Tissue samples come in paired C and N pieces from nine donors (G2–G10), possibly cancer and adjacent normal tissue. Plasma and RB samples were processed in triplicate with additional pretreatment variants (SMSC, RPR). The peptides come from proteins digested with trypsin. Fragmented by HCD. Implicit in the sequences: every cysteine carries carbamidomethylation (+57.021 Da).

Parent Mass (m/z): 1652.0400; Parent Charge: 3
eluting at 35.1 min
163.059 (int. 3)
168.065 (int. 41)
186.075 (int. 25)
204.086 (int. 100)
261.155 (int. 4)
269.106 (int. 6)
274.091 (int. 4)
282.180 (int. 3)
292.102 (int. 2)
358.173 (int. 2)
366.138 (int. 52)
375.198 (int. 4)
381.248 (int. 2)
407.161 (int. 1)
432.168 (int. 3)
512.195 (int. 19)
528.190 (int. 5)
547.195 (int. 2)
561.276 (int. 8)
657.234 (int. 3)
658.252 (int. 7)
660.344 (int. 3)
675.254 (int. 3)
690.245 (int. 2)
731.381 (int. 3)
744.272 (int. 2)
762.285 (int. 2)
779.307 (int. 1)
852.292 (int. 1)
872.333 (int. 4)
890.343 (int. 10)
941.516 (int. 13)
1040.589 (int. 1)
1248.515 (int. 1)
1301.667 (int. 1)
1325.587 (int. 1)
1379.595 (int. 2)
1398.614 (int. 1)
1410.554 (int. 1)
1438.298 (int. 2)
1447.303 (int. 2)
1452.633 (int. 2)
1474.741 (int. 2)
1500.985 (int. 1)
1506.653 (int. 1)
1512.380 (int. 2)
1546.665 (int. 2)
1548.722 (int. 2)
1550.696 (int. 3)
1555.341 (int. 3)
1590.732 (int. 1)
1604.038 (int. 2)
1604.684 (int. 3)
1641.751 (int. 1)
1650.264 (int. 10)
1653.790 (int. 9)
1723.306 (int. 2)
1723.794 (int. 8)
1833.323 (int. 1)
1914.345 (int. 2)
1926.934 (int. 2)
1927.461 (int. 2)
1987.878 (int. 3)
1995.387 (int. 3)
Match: MHYDQSQPPYYN(+1856.66)VTAM(+15.99)NVPIAVWNGGK with an M+1 precursor - 0.90
Modified residues: an N-glycan of composition HexNAc3Hex5Fuc1NeuAc1 on N12 and oxidation on M16
Chemical formula: C210H318N40O93S2
Calculated monoisotopic mass: 4952.0825 Da
Neutral mass: 4953.098 Da (M+1 peak)
Identified fragments:
ion	m/z
HexNAc-2H2O	168.07
HexNAc-H2O	186.08
HexNAc	204.09
y3	261.16
b2	269.11
NeuAc-H2O	274.09
internal-PIA	282.18
NeuAc	292.10
y4-NH3	358.17
HexHexNAc	366.14
y4	375.20
internal-VPIA	381.25
b3	432.17
HexHexNAcFuc	512.20
Hex2HexNAc	528.19
b4	547.20
y5	561.28
HexHexNAcNeuAc	657.23
y6	660.34
b5	675.25
y7	731.38
b6-H2O	744.27
b6	762.29
b7-H2O	872.33
b7	890.34
y9	941.52
y10	1040.59
y12	1301.67
Y0++	1548.72
Y1++	1650.26